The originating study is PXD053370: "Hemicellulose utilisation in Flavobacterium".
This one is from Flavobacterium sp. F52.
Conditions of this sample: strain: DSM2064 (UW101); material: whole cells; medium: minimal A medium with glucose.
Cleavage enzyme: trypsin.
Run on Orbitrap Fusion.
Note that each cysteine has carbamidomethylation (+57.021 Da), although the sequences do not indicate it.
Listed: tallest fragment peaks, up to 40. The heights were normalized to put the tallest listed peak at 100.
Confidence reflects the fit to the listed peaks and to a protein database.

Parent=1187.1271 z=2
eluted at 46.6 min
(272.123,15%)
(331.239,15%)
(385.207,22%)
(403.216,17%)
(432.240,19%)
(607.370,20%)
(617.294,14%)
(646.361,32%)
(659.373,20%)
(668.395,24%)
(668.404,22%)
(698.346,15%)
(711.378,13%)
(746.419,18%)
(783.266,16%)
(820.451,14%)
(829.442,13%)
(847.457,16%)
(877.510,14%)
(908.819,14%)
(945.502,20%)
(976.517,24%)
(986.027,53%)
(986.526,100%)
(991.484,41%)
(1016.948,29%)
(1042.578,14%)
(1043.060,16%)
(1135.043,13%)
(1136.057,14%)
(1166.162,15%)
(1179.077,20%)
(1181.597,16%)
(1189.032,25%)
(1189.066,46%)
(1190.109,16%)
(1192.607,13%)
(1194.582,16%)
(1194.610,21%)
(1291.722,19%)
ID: TTSLPSFLFLDSNETLLYALK
Match confidence: 90%
PTMs: none | Formula: C111H173N23O34 | Calculated mass: 2372.2515 Da | Matched intensity: 37% | Backbone bonds with an ion: 6 of 20 | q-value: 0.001 | Precursor neutral mass: 2372.240 Da | Order taken from the database: T1-S3, P5-F7, F9-L16, L17-Y18, A19-K21
Peak labels: 331.24 [y(3)], 607.37 [y(5)], 820.45 [y(14)^2], 986.03 [y(17)^2], 1042.58 [y(18)^2], 403.22 [b(4)], 847.46 [b(8)], 272.12 [b(3)-H2O], 385.21 [b(4)-H2O], 829.44 [b(8)-H2O], 976.52 [b(9)-H2O], 986.53 [y(17)^2 13C]